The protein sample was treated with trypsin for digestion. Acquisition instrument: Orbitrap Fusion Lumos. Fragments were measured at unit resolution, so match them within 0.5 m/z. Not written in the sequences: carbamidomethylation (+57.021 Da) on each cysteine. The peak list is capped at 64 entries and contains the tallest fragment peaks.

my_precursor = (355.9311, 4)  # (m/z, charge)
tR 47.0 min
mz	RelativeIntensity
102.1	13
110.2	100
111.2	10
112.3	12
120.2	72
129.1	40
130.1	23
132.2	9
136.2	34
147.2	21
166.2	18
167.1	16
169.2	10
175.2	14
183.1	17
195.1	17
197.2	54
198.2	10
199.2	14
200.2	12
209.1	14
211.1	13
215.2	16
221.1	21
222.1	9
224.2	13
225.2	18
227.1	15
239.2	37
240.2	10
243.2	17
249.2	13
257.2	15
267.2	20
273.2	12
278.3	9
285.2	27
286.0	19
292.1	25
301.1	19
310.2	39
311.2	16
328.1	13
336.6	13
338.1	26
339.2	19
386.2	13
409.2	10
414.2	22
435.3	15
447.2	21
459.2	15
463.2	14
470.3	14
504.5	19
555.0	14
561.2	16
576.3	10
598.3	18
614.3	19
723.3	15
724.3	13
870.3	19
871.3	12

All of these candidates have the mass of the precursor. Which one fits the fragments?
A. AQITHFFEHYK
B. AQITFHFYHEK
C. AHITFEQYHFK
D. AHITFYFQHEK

A - AQITHFFEHYK.

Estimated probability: 0.99
Identified fragments: 147.2 (y1), 310.2 (y2), 447.2 (y3), 224.2 (y3 2+), 576.3 (y4), 723.3 (y5), 870.3 (y6), 504.5 (y7 2+), 555.0 (y8 2+), 414.2 (b4), 129.1 (y1-H2O), 292.1 (y2-H2O), 285.2 (a3), 386.2 (a4), 110.2 (imm(H)), 120.2 (imm(F)), 136.2 (imm(Y)), 871.3 (y6 M+1)